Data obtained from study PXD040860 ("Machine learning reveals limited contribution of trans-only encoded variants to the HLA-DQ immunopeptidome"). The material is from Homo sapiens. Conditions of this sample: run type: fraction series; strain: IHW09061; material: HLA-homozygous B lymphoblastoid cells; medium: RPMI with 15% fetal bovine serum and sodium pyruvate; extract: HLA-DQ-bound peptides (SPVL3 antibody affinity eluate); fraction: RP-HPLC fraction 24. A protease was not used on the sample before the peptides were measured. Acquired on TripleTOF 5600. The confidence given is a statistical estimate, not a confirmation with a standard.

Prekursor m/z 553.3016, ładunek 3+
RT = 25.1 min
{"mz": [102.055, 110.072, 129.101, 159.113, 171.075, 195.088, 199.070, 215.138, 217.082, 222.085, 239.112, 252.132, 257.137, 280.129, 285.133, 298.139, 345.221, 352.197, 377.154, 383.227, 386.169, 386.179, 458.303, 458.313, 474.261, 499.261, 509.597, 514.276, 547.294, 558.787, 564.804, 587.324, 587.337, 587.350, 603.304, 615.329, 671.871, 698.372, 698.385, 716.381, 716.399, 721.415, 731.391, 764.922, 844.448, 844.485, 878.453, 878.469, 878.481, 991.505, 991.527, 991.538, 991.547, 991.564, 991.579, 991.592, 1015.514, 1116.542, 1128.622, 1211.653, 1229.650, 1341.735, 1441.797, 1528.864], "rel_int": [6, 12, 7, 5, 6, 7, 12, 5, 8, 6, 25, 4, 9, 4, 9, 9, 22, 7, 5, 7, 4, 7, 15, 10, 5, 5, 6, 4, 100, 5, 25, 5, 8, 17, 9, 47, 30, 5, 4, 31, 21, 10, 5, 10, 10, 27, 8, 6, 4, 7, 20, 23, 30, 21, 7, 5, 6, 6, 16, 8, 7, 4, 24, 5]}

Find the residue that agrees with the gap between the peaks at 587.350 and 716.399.
The residue matching the gap of 129.049 is glutamate (E), residue mass 129.043.

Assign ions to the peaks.
102.06 = a1+ | 110.07 = Imm-H | 199.07 = b2-H2O+ | 215.14 = IT internal | 217.08 = b2+ | 239.11 = TH internal | 257.14 = HF-CO internal | 285.13 = HF internal | 298.14 = b3-H2O+ | 345.22 = y3+ | 352.20 = ITH internal | 386.18 = THF internal | 458.31 = y4+ | 499.26 = ITHF internal | 514.28 = THFK internal | 547.29 = prec-H2O+++ | 564.80 = y9++ | 587.35 = y5+ | 615.33 = y10++ | 671.87 = y11++ | 698.39 = y6-H2O+ | 716.40 = y6+ | 721.42 = y12++ | 764.92 = y13++ | 844.49 = y7+ | 991.56 = y8+ | 1128.62 = y9+ | 1211.65 = y10-H2O+ | 1229.65 = y10+ | 1441.80 = y12+ | 1528.86 = y13+

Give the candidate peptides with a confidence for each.
ESVITHFKEEIGRL (almost certain, 99%)

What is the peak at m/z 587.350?
The peak at m/z 587.350 is y5+: the last 5 residues (EIGRL), charge 1+.